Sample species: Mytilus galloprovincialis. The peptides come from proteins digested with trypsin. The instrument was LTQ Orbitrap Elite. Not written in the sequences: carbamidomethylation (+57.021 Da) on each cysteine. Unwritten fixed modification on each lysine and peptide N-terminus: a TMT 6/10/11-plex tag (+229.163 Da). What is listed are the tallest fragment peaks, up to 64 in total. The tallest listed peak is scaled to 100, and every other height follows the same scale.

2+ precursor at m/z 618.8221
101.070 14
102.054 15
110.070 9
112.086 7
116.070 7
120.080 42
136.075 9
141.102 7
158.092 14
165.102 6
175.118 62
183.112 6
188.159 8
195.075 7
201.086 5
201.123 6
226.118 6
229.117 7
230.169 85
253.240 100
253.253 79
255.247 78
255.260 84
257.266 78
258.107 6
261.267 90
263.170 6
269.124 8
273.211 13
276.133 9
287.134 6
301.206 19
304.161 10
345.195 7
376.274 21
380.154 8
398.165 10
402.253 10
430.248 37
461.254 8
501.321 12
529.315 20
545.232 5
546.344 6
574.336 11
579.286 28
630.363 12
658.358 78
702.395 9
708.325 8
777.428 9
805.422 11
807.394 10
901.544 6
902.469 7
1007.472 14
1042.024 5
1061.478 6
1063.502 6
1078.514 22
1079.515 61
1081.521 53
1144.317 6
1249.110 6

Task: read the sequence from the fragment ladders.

The 2+ precursor ion, m/z 618.8221, has neutral mass 1235.630 Da.

The y ions, taken from the C-terminus, build up from water plus a proton (19.018):
y1 175.118: +156.100 = R
y2 304.161: +129.043 = E
y4 579.286: +275.125 = a gap (could be F + Q, in either order)
y5 708.325: +129.039 = E
y6 807.394: +99.069 = V
Delta (MH+ - last y): 429.24 = a gap (could be A + E, after taking off the terminal +229.16, in either order)

Reading from the N-terminal end, the b series starts at a proton (1.007):
b1 301.206: +300.199 = A with the terminal +229.16
b2 430.248: +129.042 = E
b3 529.315: +99.067 = V
b4 658.358: +129.043 = E
b5 805.422: +147.064 = F
Whole peptide (MH+, less water) minus the last b ion: 413.20 = residues left unassigned

Between the cleavages of b 805.422 and y 304.161, by the precursor mass: 128.06 = Q

Peptide match AEVEFQER; calc. mass 1235.635 Da.

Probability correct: 99%
Fragment matches:
  230.169 intact tag
  658.358 b4
  175.118 y1
  120.080 imm(F)
  430.248 b2
  579.286 y4
  529.315 b3
  301.206 b1
  102.054 imm(E)
  158.092 y1-NH3
  101.070 imm(Q)
  273.211 a1
  501.321 a3
  630.363 a4
  805.422 b5
  807.394 y6
  402.253 a2
  304.161 y2
  777.428 a5
  708.325 y5
  112.086 imm(R-NH3)
  287.134 y2-NH3